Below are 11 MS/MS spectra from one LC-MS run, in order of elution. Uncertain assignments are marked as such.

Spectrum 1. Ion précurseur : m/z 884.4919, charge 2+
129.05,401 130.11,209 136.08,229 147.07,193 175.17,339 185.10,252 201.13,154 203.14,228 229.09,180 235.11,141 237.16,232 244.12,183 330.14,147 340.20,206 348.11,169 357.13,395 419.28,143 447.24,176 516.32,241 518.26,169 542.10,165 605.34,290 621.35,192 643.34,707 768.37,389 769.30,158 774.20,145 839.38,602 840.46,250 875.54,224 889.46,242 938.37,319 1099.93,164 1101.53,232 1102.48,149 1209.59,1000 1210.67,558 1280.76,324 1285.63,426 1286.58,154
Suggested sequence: [Carbamyl]-GQKMAPPQISAEVLKK, probability 0.30; alternatively GQK[Carbamyl]MAPPQISAEVLKK, probability 0.05; alternatively other, probability 0.65
The fragments leave the site open.
Marked peaks (top candidate): {"y11": 1209.59, "y11 isotope": 1210.67, "y1-H2O": 129.05, "b3": 357.13, "y12": 1280.76, "y11²⁺": 605.34, "precursor-H2O²⁺": 875.54, "b3-NH3": 340.20, "y1": 147.07, "b2": 229.09, "b5-NH3": 542.10, "a2": 201.13, "y7": 774.20}

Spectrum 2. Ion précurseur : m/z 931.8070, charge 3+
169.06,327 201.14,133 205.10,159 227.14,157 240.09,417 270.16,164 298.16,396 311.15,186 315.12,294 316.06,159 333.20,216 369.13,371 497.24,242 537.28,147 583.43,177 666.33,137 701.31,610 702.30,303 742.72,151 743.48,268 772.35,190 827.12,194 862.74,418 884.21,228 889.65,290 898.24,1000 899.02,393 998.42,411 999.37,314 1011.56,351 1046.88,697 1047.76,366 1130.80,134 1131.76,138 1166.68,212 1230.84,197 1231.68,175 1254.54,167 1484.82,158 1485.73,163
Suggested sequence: IRLSIKEATEQSQPAAAPEAPAAEQGE with an M+1 precursor, probability 0.60; alternatively IRLSIKEATEQSQ[Deamidated]PAAAPEAPAAEQGE, probability 0.10; alternatively IRLSIKEATEQ[Deamidated]SQPAAAPEAPAAEQGE, probability 0.10; alternatively other, probability 0.20
Marked peaks (top candidate): {"b17²⁺": 898.24, "b20²⁺": 1046.88, "y7": 701.31, "b16²⁺": 862.74, "y10": 998.42, "y10 isotope": 999.37, "y7 isotope": 702.30, "y3-H2O": 315.12, "y3": 333.20, "b24²⁺": 1230.84, "b15²⁺": 827.12, "y8": 772.35, "b5": 583.43, "b2": 270.16, "b13 isotope": 1485.73, "y2": 205.10, "b13": 1484.82, "b13²⁺": 742.72, "b22²⁺": 1130.80}

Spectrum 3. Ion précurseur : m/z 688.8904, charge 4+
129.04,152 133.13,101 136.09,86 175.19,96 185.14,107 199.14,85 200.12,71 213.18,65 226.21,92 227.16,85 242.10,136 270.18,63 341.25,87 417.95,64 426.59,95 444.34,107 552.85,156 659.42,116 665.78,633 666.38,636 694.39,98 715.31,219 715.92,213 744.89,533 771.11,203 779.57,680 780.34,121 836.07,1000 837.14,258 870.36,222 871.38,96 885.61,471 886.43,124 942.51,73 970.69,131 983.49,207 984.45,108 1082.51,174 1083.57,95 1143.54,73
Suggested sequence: no confident match

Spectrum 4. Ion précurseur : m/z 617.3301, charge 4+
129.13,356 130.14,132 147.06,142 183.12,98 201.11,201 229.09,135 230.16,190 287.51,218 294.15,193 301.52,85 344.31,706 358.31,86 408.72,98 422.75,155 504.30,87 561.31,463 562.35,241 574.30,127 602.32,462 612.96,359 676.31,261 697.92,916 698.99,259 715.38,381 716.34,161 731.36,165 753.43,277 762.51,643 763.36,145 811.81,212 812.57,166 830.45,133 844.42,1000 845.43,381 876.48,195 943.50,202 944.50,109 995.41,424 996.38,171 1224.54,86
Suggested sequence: LFRNALEVEGLTKGFDN[Deamidated]GPLFK, probability 0.98
Order not fixed by the main ion series: L1-A5, G10-L11, T12-K13, G14-D16, P19-L20
Marked peaks: {"b7": 844.42, "y13²⁺": 697.92, "y14²⁺": 762.51, "y5": 561.31, "b5": 602.32, "y9": 995.41, "b6": 715.38, "b7 isotope": 845.43, "y1-H2O": 129.13, "y14-H2O²⁺": 753.43, "y6": 676.31, "y15²⁺": 811.81, "b8": 943.50, "y16²⁺": 876.48, "y2": 294.15, "y9 isotope": 996.38, "b6 isotope": 716.34, "b7²⁺": 422.75, "y1": 147.06, "a5": 574.30, "b8 isotope": 944.50, "y4": 504.30, "b6²⁺": 358.31, "y11": 1224.54, "b5²⁺": 301.52}

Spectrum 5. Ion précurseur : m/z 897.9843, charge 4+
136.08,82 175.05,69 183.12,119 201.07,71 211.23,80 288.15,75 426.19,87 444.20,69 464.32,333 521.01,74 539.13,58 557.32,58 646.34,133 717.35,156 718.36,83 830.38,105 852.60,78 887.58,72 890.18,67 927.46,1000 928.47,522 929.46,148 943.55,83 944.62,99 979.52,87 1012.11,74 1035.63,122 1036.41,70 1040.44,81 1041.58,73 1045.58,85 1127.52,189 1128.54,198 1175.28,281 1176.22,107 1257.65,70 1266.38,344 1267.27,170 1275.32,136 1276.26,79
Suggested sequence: SSSSLLASPSHIAAKEPTPSIASD[Methyl]ISLPIATQELR, probability 0.25; alternatively SSSSLLASPSHIAAKE[Methyl]PTPSIASDISLPIATQELR, probability 0.10; alternatively other, probability 0.65
The fragments leave the site open.
Marked peaks (top candidate): {"y8": 927.46, "y8 isotope": 928.47, "b26-H2O²⁺": 1266.38, "y8²⁺": 464.32, "b24²⁺": 1175.28, "y10": 1127.52, "y6": 717.35, "b26²⁺": 1275.32, "y5 or b7": 646.34, "y7 or b9": 830.38, "y6 isotope": 718.36, "y9": 1040.44, "y2": 288.15, "y19²⁺": 1012.11, "y9²⁺": 521.01, "b5-H2O": 444.20, "b6-H2O": 557.32}

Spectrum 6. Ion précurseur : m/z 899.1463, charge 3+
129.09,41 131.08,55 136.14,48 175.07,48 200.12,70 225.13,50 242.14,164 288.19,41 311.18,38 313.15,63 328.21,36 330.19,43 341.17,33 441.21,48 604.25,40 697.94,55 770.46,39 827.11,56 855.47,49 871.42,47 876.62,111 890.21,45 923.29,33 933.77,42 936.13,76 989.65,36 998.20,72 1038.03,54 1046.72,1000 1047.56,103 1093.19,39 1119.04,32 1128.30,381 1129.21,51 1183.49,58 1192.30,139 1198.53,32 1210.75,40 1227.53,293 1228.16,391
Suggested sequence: AQLQEAALQ[Deamidated]AAQNRLEETQGKLQR, probability 0.50; alternatively AQLQEAALQAAQN[Deamidated]RLEETQGKLQR, probability 0.10; alternatively AQLQEAALQAAQNRLEETQGKLQ[Deamidated]R, probability 0.05; alternatively AQLQEAALQAAQ[Deamidated]NRLEETQGKLQR, probability 0.05; alternatively other, probability 0.30
The fragments leave the site open.
Marked peaks (top candidate): {"y20²⁺": 1128.30, "y21²⁺": 1192.30, "y16²⁺": 936.13, "b2": 200.12, "b3": 313.15, "y1": 175.07, "b4": 441.21, "y15²⁺": 871.42, "b17²⁺": 933.77, "y20-H2O²⁺": 1119.04}

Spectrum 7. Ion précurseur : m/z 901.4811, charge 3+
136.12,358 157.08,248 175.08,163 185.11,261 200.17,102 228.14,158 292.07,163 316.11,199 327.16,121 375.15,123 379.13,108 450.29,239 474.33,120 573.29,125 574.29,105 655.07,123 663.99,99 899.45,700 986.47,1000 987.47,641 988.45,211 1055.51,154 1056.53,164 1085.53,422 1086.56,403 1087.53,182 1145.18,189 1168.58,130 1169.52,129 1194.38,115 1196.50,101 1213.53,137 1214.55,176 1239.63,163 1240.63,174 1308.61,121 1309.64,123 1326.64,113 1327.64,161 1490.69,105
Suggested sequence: AIMVN[Deamidated]GRVVNIASYQVSPNDVVSIR, probability 0.50; alternatively AIMVNGRVVN[Deamidated]IASYQVSPNDVVSIR, probability 0.40
The fragments leave the site open.
Marked peaks (top candidate): {"y9": 986.47, "y8": 899.45, "y9 isotope": 987.47, "y10": 1085.53, "imm(Y)": 136.12, "b2": 185.11, "a2 or y1-H2O": 157.08, "y8²⁺": 450.29, "b3": 316.11, "b20-H2O²⁺": 1056.53, "y1": 175.08, "b12": 1239.63, "b10": 1055.51, "y11": 1213.53, "b11": 1168.58, "y5": 573.29, "b13-H2O²⁺": 655.07, "b13-NH3": 1309.64, "y3": 375.15, "b13-H2O": 1308.61, "y4": 474.33, "y22²⁺": 1194.38, "b13": 1326.64, "y11-NH3": 1196.50, "b13²⁺": 663.99}

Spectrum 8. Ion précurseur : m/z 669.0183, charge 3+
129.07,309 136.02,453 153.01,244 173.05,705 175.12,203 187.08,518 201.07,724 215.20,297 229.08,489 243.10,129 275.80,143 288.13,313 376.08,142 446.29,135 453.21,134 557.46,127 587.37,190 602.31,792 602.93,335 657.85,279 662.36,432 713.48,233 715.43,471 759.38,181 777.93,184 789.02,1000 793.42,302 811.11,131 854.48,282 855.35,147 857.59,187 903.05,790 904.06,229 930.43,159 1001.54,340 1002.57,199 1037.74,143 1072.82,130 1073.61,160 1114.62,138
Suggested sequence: TVPMFN[Deamidated]EALAELNKIASR, probability 0.40; alternatively other, probability 0.60
Marked peaks: {"y14²⁺": 789.02, "y16²⁺": 903.05, "b2": 201.07, "a2": 173.05, "y13²⁺": 715.43, "y9": 1001.54, "b11²⁺": 602.93, "y15²⁺": 854.48, "y12²⁺": 657.85, "y1": 175.12, "y9 isotope": 1002.57, "y8": 930.43, "y10": 1114.62, "y4": 446.29}

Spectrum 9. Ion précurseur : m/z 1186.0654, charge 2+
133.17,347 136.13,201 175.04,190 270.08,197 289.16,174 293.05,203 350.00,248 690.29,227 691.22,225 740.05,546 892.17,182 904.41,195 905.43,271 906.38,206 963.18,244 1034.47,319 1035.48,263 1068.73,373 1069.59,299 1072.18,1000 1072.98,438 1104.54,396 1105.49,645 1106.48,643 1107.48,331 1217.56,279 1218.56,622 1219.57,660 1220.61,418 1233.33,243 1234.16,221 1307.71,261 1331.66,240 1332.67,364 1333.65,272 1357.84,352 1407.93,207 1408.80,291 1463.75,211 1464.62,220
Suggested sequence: YEGFGPNGSMIIAETLTSN[Deamidated]VNR, probability 0.75; alternatively YEGFGPNGSMIIAETLTSNVN[Deamidated]R, probability 0.15
The fragments leave the site open.
Marked peaks (top candidate): {"y10": 1105.49, "y11": 1218.56, "y21²⁺": 1104.54, "y9": 1034.47, "y8": 905.43, "y9 isotope": 1035.48, "b3": 350.00, "y12": 1331.66, "b2": 293.05, "y1": 175.04, "b9-NH3": 892.17, "y2": 289.16}

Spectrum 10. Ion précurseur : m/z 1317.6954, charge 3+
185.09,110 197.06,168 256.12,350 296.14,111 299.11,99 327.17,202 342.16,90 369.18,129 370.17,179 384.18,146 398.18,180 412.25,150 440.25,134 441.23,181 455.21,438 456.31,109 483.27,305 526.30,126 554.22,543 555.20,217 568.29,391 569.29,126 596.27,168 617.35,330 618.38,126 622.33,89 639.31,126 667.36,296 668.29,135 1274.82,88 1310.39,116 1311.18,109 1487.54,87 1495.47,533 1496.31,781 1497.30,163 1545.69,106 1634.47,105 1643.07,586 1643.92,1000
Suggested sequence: AIAIAAGVPVVPGTDSPISSLHEAHE[Methyl]FSNTFGFPIIFK, probability 0.10; alternatively AIAIAAGVPVVPGTDSPISSLHE[Methyl]AHEFSNTFGFPIIFK, probability 0.10; alternatively AIAIAAGVPVVPGTD[Methyl]SPISSLHEAHEFSNTFGFPIIFK, probability 0.10; alternatively other, probability 0.70
The fragments leave the site open.
Marked peaks (top candidate): {"y30²⁺": 1643.07, "y27²⁺": 1495.47, "b7": 568.29, "b3": 256.12, "y5": 617.35, "a6": 483.27, "b8": 667.36, "a5": 412.25, "b8 isotope": 668.29, "b5": 440.25, "b4": 369.18, "a8": 639.31, "y5 isotope": 618.38, "b7 isotope": 569.29, "y23²⁺": 1310.39, "b2": 185.09}

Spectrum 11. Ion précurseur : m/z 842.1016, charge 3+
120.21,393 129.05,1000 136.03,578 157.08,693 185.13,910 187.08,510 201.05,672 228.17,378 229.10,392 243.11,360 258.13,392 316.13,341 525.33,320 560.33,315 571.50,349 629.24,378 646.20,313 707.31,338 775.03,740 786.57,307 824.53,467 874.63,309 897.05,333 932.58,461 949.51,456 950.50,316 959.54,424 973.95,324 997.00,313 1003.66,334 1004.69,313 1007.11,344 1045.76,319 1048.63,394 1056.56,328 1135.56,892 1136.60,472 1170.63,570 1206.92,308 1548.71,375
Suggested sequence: LAEGEEFTVGQS[Formyl]ISVELFADVKK, probability 0.35; alternatively other, probability 0.65
Marked peaks: {"y1-H2O": 129.05, "b2": 185.13, "y10": 1135.56, "y14²⁺": 775.03, "a2": 157.08, "y21²⁺": 1170.63, "y10 isotope": 1136.60, "y15²⁺": 824.53, "y8": 949.51, "y9": 1048.63, "imm(F)": 120.21, "b6": 629.24, "y14": 1548.71, "y6": 707.31, "b18-H2O²⁺": 973.95, "y8 isotope": 950.50, "y5": 560.33}

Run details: The protease here was trypsin. Tandem mass spectra were obtained on Orbitrap Fusion by means of HCD fragmentation. Expect fragment mass errors of up to 0.5 m/z.